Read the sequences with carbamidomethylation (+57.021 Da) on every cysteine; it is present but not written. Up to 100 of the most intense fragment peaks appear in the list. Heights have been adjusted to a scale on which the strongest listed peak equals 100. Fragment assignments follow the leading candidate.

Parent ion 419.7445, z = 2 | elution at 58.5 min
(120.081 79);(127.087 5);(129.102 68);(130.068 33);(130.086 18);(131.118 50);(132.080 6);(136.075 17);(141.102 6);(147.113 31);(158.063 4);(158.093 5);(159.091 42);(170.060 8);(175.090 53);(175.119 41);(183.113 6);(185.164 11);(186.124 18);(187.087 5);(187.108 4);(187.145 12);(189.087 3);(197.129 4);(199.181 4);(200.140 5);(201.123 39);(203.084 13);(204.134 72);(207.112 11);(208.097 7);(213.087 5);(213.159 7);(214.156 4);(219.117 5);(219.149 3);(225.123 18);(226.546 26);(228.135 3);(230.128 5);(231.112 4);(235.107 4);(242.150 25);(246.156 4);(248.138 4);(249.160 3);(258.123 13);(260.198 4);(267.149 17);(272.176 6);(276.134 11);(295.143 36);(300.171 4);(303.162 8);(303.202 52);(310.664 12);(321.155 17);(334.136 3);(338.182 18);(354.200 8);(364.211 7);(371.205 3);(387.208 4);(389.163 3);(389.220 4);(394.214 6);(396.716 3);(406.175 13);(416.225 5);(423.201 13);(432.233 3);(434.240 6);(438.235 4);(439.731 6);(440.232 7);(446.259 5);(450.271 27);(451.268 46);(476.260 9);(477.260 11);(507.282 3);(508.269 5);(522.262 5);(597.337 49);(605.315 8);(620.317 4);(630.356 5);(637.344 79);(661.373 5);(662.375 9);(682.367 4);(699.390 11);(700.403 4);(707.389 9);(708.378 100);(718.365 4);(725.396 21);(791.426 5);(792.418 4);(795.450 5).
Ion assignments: {"y1 +K": 147.113, "y2 +G": 204.134, "y3 +V": 303.202, "y4 +F": 450.271, "y5 +F": 597.337, "y6 +Q": 725.396, "b2 +IQ": 242.150, "b3 +F": 389.220, "y1-H2O": 129.102, "y1-NH3": 130.086, "y2-H2O": 186.124, "y2-NH3": 187.108, "y6-NH3": 708.378, "b2-NH3": 225.123, "b3-H2O": 371.205, "a2": 214.156, "int FFV": 394.214, "int QFF": 423.201, "imm F": 120.081}
First choice: IQFFVGK, 99%
PTMs: none | Elemental formula: C42H63N9O9 | Intensity explained: 40% | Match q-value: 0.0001 | Protein: Tetratricopeptide repeat protein (Ferpe_1788, H9UE98) | Protein positions: 318-324 | Protein's organism: Fervidobacterium pennivorans | Observed mass: 837.474 Da | Order taken from the database: none

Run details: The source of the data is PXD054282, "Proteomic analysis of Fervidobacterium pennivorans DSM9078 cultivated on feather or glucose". Sample from Fervidobacterium pennivorans DSM 9078. Enzyme used for proteolysis: trypsin. Acquired on Orbitrap Exploris 480.